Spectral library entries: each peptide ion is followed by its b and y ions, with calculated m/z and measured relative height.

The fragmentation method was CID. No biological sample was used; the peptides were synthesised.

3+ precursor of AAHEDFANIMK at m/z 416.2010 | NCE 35
140.574	40	b3^2
147.113	130	y1
196.122	20	y3^2
253.144	150	y4^2
262.609	110	b5^2
278.153	290	y2
280.140	70	b3
288.662	260	y5^2
336.143	420	b6^2
362.197	170	y6^2
371.661	739	b7^2
391.237	280	y3
409.183	110	b4
419.710	10	y7^2
428.683	110	b8^2
484.231	30	y8^2
485.225	250	b9^2
505.280	999	y4
524.210	140	b5
550.745	90	b10^2
552.761	30	y9^2
576.317	440	y5
588.279	110	y10^2
671.278	360	b6
723.386	30	y6
742.315	90	b7
856.358	80	b8
969.442	30	b9

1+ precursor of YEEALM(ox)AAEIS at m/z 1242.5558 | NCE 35
753.312	30	b6
824.349	50	b7
895.387	110	b8
1024.429	420	b9
1137.513	999	b10

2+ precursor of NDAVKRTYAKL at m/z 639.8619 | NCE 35
230.077	40	b2
260.197	30	y2
301.114	70	b3
331.234	10	y3
400.183	30	b4
489.808	30	y8^2
494.297	20	y4
510.267	40	b9^2
525.327	320	y9^2
574.315	999	b10^2
582.840	200	y10^2
595.345	20	y5
684.379	20	b6
751.446	60	y6
785.426	10	b7
879.541	90	y7
948.490	50	b8
978.609	20	y8
1019.527	120	b9
1049.647	10	y9

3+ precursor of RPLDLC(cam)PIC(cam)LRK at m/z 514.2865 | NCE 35
254.161	20	b2
288.668	50	y4^2
298.182	120	b5^2
303.214	20	y2
345.210	20	y5^2
367.245	30	b3
378.197	200	b6^2
393.736	759	y6^2
416.298	90	y3
426.723	80	b7^2
473.752	130	y7^2
482.272	559	b4
483.266	180	b8^2
530.294	300	y8^2
576.329	609	y4
587.807	20	y9^2
595.356	519	b5
689.413	130	y5
692.876	140	y11^2
697.873	210	b11^2
755.387	619	b6
786.465	999	y6
946.496	20	y7
965.524	20	b8

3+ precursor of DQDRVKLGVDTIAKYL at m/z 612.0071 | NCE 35
244.093	20	b2
247.652	20	y4^2
295.165	170	y2
359.120	20	b3
371.696	10	b6^2
423.260	40	y3
428.238	120	b7^2
456.749	30	b8^2
490.277	30	y9^2
494.297	60	y4
506.283	120	b9^2
515.221	80	b4
546.819	90	y10^2
563.796	280	b10^2
614.289	80	b5
670.862	120	b12^2
706.381	110	b13^2
708.429	100	y6
738.451	40	y13^2
742.384	120	b6
770.428	999	b14^2
795.964	60	y14^2
823.456	90	y7
851.960	170	b15^2
855.468	40	b7
912.490	10	b8
922.524	20	y8
979.546	60	y9
1011.558	30	b9
1092.630	20	y10
1126.585	20	b10

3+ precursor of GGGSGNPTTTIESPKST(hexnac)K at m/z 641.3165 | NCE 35
259.104	30	b4
316.125	30	b5
425.729	10	y6^2
430.168	40	b6
451.240	40	y2
546.793	10	y8^2
597.317	180	y9^2
647.840	10	y10^2
698.364	30	y11^2
746.891	999	y12^2
803.912	150	y13^2
832.423	529	y14^2
850.452	70	y6
875.939	100	y15^2
904.450	50	y16^2

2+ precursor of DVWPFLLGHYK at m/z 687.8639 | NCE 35
310.176	20	y2
401.182	60	b3
447.235	10	y3
487.777	130	y8^2
498.235	20	b4
504.257	90	y4
580.816	799	y9^2
617.341	70	y5
630.350	40	y10^2
730.425	50	y6
758.387	30	b6
871.471	40	b7
877.493	60	y7
974.546	999	y8
1065.552	30	b9
1160.625	70	y9
1228.615	20	b10

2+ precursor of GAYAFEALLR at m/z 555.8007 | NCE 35
175.119	90	y1
288.203	370	y2
292.129	250	b3
363.166	330	b4
374.721	10	y6^2
401.287	220	y3
472.324	340	y4
491.771	739	y8^2
510.235	310	b5
527.290	90	y9^2
601.367	500	y5
639.277	180	b6
710.314	180	b7
748.435	999	y6
819.472	380	y7
823.398	370	b8
936.483	260	b9
982.536	60	y8

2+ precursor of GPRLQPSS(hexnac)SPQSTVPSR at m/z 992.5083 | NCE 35
311.183	180	b3
359.204	519	y3
424.267	100	b4
458.272	270	y4
479.751	20	y9^2
552.325	450	b5
559.320	90	y5
624.807	30	y10^2
646.352	280	y6
649.378	10	b6
736.410	110	b7
774.410	90	y7
780.879	20	y13^2
871.463	659	y8
905.453	60	b16^2
915.471	470	y15^2
958.495	270	y9
963.998	180	y16^2
1026.521	50	b8
1113.553	180	b9
1210.606	10	b10
1248.607	160	y10
1335.639	70	y11
1338.665	120	b11
1425.697	70	b12
1432.691	999	y12
1526.745	210	b13
1560.750	170	y13
1625.813	679	b14
1673.834	529	y14
1722.866	70	b15
1809.898	120	b16
1829.935	10	y15

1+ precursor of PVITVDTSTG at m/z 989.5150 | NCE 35
310.213	125	b3
411.260	196	b4
480.194	125	y5
510.329	339	b5
579.262	178	y6
625.356	999	b6
680.310	446	y7
726.403	963	b7
793.394	196	y8
813.435	963	b8
914.483	678	b9

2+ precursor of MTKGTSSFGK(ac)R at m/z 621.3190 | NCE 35
233.095	20	b2
345.224	20	y2
361.190	60	b3
402.246	110	y3
418.212	50	b4
505.275	999	y9^2
519.260	80	b5
549.314	110	y4
555.799	180	y10^2
606.292	60	b6
636.346	130	y5
693.324	30	b7
723.378	260	y6
824.426	200	y7
840.392	50	b8
881.448	939	y8
1009.543	100	y9
1067.519	40	b10
1110.590	30	y10

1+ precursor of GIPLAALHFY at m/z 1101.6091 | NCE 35
329.150	10	y2
466.208	160	y3
523.324	50	b6
579.293	40	y4
636.408	90	b7
650.330	60	y5
721.367	70	y6
773.467	490	b8
920.535	999	b9
931.504	450	y8
1044.588	20	y9